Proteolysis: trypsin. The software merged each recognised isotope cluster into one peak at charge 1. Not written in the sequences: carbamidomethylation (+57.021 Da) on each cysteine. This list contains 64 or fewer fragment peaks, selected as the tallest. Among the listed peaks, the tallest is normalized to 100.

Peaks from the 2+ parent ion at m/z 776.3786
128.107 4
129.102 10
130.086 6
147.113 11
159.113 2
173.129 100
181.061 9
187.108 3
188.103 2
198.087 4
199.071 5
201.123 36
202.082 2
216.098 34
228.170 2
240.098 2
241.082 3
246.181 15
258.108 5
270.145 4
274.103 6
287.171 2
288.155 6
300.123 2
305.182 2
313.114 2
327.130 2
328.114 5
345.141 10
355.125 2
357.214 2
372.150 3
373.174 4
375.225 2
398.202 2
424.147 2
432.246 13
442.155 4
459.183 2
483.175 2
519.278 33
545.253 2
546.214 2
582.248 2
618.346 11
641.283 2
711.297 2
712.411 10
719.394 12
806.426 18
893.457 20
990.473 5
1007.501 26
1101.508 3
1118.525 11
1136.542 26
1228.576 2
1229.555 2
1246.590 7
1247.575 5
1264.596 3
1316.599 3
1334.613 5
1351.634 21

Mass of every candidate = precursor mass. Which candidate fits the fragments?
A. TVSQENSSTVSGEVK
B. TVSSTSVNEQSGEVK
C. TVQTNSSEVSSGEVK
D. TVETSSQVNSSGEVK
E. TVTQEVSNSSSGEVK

Option: A; peptide: TVSQENSSTVSGEVK. Matched fragment ions of the b and y series: 16 for A, 9 for B, 7 for C, 7 for D and 7 for E.

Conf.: 0.99
Fragment ions: {"129.102": "y1-H2O", "130.086": "y1-NH3", "147.113": "y1", "159.113": "VS-CO internal", "173.129": "a2", "187.108": "VS internal", "188.103": "SQ-CO internal", "198.087": "SQ-H2O internal", "201.123": "b2", "202.082": "NS internal", "216.098": "SQ internal", "228.170": "y2-H2O", "240.098": "QE-H2O internal", "246.181": "y2", "258.108": "QE internal", "270.145": "b3-H2O", "274.103": "SGE internal", "288.155": "b3", "327.130": "SQE-H2O internal", "345.141": "SQE internal", "357.214": "y3-H2O", "372.150": "QEN internal", "373.174": "VSGE internal", "375.225": "y3", "398.202": "b4-H2O", "432.246": "y4", "459.183": "SQEN internal", "519.278": "y5", "545.253": "b5", "618.346": "y6", "641.283": "b6-H2O", "719.394": "y7", "806.426": "y8", "893.457": "y9", "990.473": "y10-NH3", "1007.501": "y10", "1118.525": "y11-H2O", "1136.542": "y11", "1246.590": "y12-H2O", "1247.575": "y12-NH3", "1264.596": "y12", "1334.613": "y13-NH3", "1351.634": "y13"}